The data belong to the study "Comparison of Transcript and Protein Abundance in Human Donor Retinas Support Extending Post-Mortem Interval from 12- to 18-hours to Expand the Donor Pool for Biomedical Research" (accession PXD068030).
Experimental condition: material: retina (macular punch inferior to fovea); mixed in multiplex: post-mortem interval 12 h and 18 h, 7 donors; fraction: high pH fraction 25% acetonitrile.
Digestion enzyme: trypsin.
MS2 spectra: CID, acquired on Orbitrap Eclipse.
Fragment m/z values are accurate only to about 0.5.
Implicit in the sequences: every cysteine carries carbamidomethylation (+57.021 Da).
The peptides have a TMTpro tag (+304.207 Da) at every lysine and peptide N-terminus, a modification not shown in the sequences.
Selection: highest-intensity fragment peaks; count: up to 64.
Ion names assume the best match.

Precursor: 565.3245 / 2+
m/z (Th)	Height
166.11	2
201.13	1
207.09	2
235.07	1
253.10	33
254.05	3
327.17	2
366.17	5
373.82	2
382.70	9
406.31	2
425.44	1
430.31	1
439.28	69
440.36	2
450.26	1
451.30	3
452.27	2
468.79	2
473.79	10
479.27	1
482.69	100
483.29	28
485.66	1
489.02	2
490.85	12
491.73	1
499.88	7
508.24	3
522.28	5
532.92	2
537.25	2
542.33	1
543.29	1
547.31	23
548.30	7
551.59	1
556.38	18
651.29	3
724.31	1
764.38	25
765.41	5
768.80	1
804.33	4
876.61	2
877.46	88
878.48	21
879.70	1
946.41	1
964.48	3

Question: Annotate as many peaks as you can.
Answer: 166.11 (y_1) | 253.10 (y_2) | 366.17 (y_3) | 651.29 (b_4) | 764.38 (b_5) | 877.46 (b_6) | 964.48 (b_7) | 522.28 (a_3) | 556.38 (parent-H2O^2) | 765.41 (b_5+i) | 878.48 (b_6+i)

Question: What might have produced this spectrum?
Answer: TSGTLISF
Probability correct: 99%
Also possible: n/a

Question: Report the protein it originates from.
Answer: NAD(P) transhydrogenase, mitochondrial (NNT, Q13423), residues 147 to 154.